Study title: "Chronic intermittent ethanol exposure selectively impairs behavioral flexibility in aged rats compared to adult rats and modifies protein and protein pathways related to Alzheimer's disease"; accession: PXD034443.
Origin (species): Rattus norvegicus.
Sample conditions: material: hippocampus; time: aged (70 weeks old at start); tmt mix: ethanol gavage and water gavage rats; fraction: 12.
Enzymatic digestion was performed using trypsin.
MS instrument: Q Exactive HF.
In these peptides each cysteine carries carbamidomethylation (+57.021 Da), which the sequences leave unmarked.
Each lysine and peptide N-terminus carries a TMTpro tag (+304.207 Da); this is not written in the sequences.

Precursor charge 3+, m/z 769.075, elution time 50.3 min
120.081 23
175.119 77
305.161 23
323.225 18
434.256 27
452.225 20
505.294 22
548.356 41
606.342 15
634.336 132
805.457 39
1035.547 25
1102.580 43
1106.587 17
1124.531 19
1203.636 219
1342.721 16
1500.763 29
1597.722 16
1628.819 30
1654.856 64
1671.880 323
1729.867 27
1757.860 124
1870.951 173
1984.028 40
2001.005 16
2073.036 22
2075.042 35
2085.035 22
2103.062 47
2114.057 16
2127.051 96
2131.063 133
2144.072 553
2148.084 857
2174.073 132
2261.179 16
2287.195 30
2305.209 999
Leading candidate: EAEPSQRPATEQELLFR (0.99)
Modified residues: only the fixed ones
Molecular formula: C94[13C]7H162N26[15N]2O33
Monoisotopic mass: 2304.2035 Da
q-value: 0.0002
Protein match: Histone deacetylase 4 (Hdac4, Q99P99)
Taxon: Rattus norvegicus
Order taken from the database: P4-R7, T10-E11
Marked peaks: 120.081 -> imm(F), 175.119 -> y1, 305.161 -> y2-17, 434.256 -> b1, 505.294 -> b2, 548.356 -> y4, 606.342 -> a3, 634.336 -> b3, 805.457 -> y6, 1035.547 -> y8, 1102.580 -> b7, 1106.587 -> y9, 1203.636 -> y10, 1342.721 -> y11-17, 1500.763 -> b11, 1628.819 -> b12, 1654.856 -> y14-17, 1671.880 -> y14, 1729.867 -> a13, 1757.860 -> b13, 1870.951 -> b14, 1984.028 -> b15, 2114.057 -> b16-17, 2305.209 -> precursor